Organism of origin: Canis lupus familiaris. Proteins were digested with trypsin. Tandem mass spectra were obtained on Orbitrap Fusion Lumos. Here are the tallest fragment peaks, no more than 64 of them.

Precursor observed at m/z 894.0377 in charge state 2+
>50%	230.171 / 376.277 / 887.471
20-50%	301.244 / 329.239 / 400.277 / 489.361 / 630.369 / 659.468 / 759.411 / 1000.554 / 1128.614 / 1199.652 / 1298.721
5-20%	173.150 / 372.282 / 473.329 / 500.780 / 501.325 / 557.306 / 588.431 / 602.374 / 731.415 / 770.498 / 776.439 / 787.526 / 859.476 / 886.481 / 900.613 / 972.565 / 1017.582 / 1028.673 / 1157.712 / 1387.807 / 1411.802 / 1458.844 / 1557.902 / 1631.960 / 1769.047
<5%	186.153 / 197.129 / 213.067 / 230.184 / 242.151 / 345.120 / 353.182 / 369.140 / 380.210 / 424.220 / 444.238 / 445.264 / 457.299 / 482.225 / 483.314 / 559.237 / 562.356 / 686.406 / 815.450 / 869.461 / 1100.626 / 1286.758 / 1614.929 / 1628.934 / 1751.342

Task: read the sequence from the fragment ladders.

A precursor at m/z 894.0377 with charge 2+ means a neutral mass of 1786.061 Da.

The y ions, taken from the C-terminus, build up from water plus a proton (19.018):
y1 376.277: +357.259 = K(+229.16)
y2 489.361: +113.084 = L/I
y3 588.431: +99.070 = V
y4 659.468: +71.037 = A
y5 787.526: +128.058 = Q
y6 900.613: +113.087 = L/I
y7 1028.673: +128.060 = Q
y8 1157.712: +129.039 = E
y9 1286.758: +129.046 = E
y10 1387.807: +101.049 = T
y11 1458.844: +71.037 = A
Final y -> MH+: 328.22 = V with the terminal +229.16

The b ions, taken from the N-terminus, build up from a proton (1.007):
b1 329.239: +328.232 = V with the terminal +229.16
b2 400.277: +71.038 = A
b3 501.325: +101.048 = T
b4 630.369: +129.044 = E
b5 759.411: +129.042 = E
b6 887.471: +128.060 = Q
b7 1000.554: +113.083 = L/I
b8 1128.614: +128.060 = Q
b9 1199.652: +71.038 = A
b10 1298.721: +99.069 = V
b11 1411.802: +113.081 = L/I
What is left from the last b ion to MH+ less water: 357.26 = K(+229.16)

Peptide: [TMT6plex]-VATEEQLQAVIK[TMT6plex] | calculated mass: 1786.061 Da. The steps do not tell L from I, so the letters chosen there are not shown by the ladders.

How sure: secure
Matched peaks:
376.277 → y1 +K[TMT6plex]
489.361 → y2 +I
588.431 → y3 +V
659.468 → y4 +A
787.526 → y5 +Q
900.613 → y6 +L
1028.673 → y7 +Q
1157.712 → y8 +E
1286.758 → y9 +E
1387.807 → y10 +T
1458.844 → y11 +A
329.239 → b1 +[TMT6plex]-V
400.277 → b2 +A
501.325 → b3 +T
630.369 → b4 +E
759.411 → b5 +E
887.471 → b6 +Q
1000.554 → b7 +L
1128.614 → b8 +Q
1199.652 → b9 +A
1298.721 → b10 +V
1411.802 → b11 +I
770.498 → y5-NH3
483.314 → b3-H2O
869.461 → b6-H2O
301.244 → a1
372.282 → a2
473.329 → a3
602.374 → a4
731.415 → a5
859.476 → a6
972.565 → a7
1100.626 → a8
242.151 → int. QL
230.171 → whole tag